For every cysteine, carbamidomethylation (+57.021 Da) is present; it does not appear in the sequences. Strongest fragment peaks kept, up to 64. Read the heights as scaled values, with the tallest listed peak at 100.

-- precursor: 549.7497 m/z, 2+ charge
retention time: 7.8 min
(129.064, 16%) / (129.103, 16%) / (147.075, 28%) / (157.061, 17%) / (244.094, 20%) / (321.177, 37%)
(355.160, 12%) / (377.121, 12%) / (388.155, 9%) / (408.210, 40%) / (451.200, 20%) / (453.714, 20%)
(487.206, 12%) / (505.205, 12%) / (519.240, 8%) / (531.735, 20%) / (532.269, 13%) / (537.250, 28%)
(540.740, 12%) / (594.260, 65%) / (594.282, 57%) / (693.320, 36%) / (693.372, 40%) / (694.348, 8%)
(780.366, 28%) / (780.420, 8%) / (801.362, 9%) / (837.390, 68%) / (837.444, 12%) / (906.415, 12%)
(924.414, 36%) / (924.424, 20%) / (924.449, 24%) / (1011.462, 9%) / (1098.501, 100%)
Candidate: SSSGSVGESSSK
Conf.: 99%
Theoretical neutral mass: 1097.4837 Da | Mass error: +1.1 ppm | Cleavages seen: 9 of 11 | Peptide ends: one end was not made by the enzyme | Order not shown by the fragments: S10-K12
Identified fragments: 129.103 = y1-H2O, 147.075 = a2, 157.061 = b2-H2O, 244.094 = b3-H2O, 321.177 = y3, 388.155 = b5-H2O, 408.210 = y4, 453.714 = y10-H2O^2, 487.206 = b6-H2O, 519.240 = y5-H2O, 537.250 = y5, 540.740 = prec-H2O^2, 594.282 = y6, 693.320 = y7, 780.366 = y8, 837.390 = y9, 906.415 = y10-H2O, 924.424 = y10, 1011.462 = y11, 1098.501 = prec

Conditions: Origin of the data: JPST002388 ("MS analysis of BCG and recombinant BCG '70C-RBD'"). Sauton medium cultures; culture filtrate and cell lysate separated by SDS-PAGE; 40 and 60 kDa bands excised, reduced, alkylated, in-gel trypsin digestion; nanoLC on TripleTOF 5600+ in data-dependent mode. Sample conditions: organism: Mycobacterium bovis BCG; medium: Sauton medium; extract: SDS-PAGE gel band, in-gel trypsin digest. The peptides result from digestion with trypsin. Source instrument: TripleTOF 5600.